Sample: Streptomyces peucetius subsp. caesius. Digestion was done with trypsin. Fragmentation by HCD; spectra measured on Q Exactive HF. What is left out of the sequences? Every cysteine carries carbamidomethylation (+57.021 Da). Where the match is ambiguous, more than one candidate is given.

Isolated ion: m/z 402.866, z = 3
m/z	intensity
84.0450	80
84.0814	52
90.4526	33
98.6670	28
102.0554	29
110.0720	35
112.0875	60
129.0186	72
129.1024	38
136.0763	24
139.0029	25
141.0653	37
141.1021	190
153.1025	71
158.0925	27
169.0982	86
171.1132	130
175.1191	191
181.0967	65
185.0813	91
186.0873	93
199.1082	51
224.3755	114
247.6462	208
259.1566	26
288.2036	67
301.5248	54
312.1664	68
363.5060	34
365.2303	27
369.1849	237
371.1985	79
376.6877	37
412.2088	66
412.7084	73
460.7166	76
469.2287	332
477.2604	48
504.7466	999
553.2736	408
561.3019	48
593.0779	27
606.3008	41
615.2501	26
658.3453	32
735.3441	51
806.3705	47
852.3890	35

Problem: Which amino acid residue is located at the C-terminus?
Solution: Arginine, i.e. R.

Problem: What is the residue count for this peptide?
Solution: 10 residues in total.

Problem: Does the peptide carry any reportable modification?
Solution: Nope.

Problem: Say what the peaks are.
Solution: 175.1191 is y(1) | 247.6462 is y(3)^2 | 312.1664 is y(4)^2 | 376.6877 is y(5)^2 | 412.2088 is y(6)^2 | 469.2287 is y(7)^2 | 504.7466 is y(8)^2 | 553.2736 is y(9)^2 | 369.1849 is y(9)^3 | 199.1082 is b(2) | 158.0925 is y(1)-NH3 | 477.2604 is y(3)-NH3 | 606.3008 is y(4)-NH3 | 735.3441 is y(5)-NH3 | 460.7166 is y(7)-NH3^2 | 181.0967 is b(2)-H2O | 171.1132 is a(2) | 141.1021 is internal-PA-CO | 169.0982 is internal-PA | 186.0873 is internal-AN | 84.0450 is immonium E-H2O | 102.0554 is immonium E | 112.0875 is immonium R-NH3 | 136.0763 is immonium Y

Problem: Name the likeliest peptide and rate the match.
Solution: TPANAEEYRR
Est. probability: 0.99